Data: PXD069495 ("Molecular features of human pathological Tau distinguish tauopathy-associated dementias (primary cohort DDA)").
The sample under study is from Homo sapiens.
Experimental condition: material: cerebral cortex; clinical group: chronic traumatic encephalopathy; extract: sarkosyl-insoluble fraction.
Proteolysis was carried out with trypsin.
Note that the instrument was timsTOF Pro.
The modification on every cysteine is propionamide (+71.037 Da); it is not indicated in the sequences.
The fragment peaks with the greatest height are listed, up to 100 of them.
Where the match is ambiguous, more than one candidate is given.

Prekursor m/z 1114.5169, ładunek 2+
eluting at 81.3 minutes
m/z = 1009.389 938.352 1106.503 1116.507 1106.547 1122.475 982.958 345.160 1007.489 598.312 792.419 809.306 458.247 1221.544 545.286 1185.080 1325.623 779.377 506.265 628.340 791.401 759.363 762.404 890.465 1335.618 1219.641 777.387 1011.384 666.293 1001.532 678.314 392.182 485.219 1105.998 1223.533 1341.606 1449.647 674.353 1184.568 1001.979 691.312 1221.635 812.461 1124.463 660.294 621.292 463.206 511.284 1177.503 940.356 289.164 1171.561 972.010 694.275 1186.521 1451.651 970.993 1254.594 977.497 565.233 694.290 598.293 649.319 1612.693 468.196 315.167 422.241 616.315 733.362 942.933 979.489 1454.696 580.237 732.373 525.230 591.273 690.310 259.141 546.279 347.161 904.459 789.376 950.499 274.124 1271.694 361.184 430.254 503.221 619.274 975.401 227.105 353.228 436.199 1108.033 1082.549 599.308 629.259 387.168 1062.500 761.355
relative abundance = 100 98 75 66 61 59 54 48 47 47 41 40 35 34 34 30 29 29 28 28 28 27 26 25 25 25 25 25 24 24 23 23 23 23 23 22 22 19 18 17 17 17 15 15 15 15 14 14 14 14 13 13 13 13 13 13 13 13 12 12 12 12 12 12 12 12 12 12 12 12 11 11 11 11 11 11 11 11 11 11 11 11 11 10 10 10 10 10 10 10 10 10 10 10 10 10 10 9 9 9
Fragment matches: 289.164 -> y_2 +NR, 436.199 -> y_3 +M[Oxidation], 565.233 -> y_4 +E, 694.290 -> y_5 +E, 809.306 -> y_6 +D, 938.352 -> y_7 +E, 1009.389 -> y_8 +A, 1122.475 -> y_9 +L, 1221.544 -> y_10 +V, 1449.647 -> y_12 +DL, 1612.693 -> y_13 +Y, 274.124 -> b_2 +CV, 345.160 -> b_3 +A, 458.247 -> b_4 +L, 616.315 -> b_6 +SA, 779.377 -> b_7 +Y, 1007.489 -> b_9 +DL, 1106.547 -> b_10 +V, 1219.641 -> b_11 +L, 598.293 -> b_6-H2O, 761.355 -> b_7-H2O, 979.489 -> a_9, 1105.998 -> precursor-NH3 2+, 392.182 -> internal-YDL
Putative peptide: CVALSAYDLVLAEDEEM[Oxidation]NR
Estimated probability: 99%
PTMs: oxidation on M17 | Precursor error: +2.5 ppm | Intensity explained: 35% | Bonds covered: 14 of 18 | From protein: Guanine nucleotide-binding protein G(i) subunit alpha-2 (GNAI2, P04899) | Taxon: Homo sapiens | Neutral mass: 2227.019 Da | Order taken from the database: C1-V2, S5-A6, D8-L9, N18-R19